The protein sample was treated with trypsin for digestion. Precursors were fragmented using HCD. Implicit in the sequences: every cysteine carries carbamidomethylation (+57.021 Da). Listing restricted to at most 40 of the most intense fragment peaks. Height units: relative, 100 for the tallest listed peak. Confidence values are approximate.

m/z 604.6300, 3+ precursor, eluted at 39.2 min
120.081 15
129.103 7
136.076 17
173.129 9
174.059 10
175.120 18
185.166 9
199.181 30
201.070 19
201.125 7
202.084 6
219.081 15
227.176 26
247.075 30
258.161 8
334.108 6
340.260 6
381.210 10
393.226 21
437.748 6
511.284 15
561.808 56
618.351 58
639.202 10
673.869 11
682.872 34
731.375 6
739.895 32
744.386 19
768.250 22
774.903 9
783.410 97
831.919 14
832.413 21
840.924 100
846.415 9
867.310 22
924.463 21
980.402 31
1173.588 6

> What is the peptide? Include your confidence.
  MDSNELTFIPRDAFR [0.99]

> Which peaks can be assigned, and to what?
y1 175.120 | y3 393.226 | y6++ 381.210 | y7++ 437.748 | y8++ 511.284 | y9++ 561.808 | y10++ 618.351 | y11++ 682.872 | y12++ 739.895 | y13++ 783.410 | y14++ 840.924 | b2 247.075 | b3 334.108 | y6-NH3 744.386 | y11-H2O++ 673.869 | y12-NH3++ 731.375 | y13-NH3++ 774.903 | y14-H2O++ 831.919 | y14-NH3++ 832.413 | a2 219.081 | internal SN 202.084 | Imm-F 120.081

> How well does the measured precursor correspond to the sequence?
The calculated m/z comes out at 604.6297, for an error of +0.5 ppm.

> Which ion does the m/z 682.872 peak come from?
Identity of m/z 682.872: y11++ - the last 11 residues (ELTFIPRDAFR), charge 2+.

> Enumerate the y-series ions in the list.
y1, y3, y6, y7, y8, y9, y10, y11, y12, y13 and y14.